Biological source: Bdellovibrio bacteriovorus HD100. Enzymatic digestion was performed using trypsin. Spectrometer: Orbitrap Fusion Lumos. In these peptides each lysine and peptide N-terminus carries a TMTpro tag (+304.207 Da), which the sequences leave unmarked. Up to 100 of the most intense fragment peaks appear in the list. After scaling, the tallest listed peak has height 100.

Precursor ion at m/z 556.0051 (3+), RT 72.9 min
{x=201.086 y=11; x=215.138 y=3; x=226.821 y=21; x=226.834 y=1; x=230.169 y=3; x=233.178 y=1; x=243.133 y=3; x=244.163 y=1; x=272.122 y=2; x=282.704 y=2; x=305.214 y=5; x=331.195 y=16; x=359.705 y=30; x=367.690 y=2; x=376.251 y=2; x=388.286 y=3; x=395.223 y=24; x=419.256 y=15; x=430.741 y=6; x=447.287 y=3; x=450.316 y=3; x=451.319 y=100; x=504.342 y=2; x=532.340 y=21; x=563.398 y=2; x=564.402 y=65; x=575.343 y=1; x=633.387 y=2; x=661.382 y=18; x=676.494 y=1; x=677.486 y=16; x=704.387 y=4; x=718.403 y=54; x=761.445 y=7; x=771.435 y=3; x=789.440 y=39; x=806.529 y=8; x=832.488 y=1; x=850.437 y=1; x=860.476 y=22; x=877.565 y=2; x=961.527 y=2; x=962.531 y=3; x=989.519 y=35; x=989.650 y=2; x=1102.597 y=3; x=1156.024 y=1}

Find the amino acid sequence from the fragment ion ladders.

Taking the precursor at m/z 556.0051 with its charge of 3+, we get a neutral mass of 1664.993 Da.

Here is the y series, read from the C-terminus and starting from water plus a proton (19.018):
y1 451.319: +432.301 = K(+304.21)
y2 564.402: +113.083 = L/I
y3 677.486: +113.084 = L/I
y4 806.529: +129.043 = E
y5 877.565: +71.036 = A
Last y ion to MH+: 788.44 = an open gap

The b series goes from the N-terminus, and its starting value is a proton (1.007):
b1 419.256: +418.249 = N with the terminal +304.21
b2 532.340: +113.084 = L/I
b3 661.382: +129.042 = E
b4 718.403: +57.021 = G
b5 789.440: +71.037 = A
b6 860.476: +71.036 = A
b7 989.519: +129.043 = E
b8 1102.597: +113.078 = L/I
Beyond the last b ion, up to the whole peptide (MH+, less water): 545.39 = possibly K(+304.21) + L/I (order not shown)

Calculated mass 1664.996 Da; matched peptide NLEGAAELIK. The mass differences alone cannot distinguish L from I.

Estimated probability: 99%
What each peak is: 451.319: y1 | 564.402: y2 | 718.403: b4 | 789.440: b5 | 989.519: b7 | 860.476: b6 | 532.340: b2 | 661.382: b3 | 677.486: y3 | 419.256: b1 | 201.086: internal AE | 806.529: y4 | 761.445: a5 | 305.214: whole tag | 243.133: internal LE | 1102.597: b8 | 215.138: internal LE-CO | 771.435: b5-H2O | 504.342: a2 | 961.527: a7 | 282.704: y2²⁺ | 633.387: a3 | 272.122: internal AAE | 877.565: y5 | 832.488: a6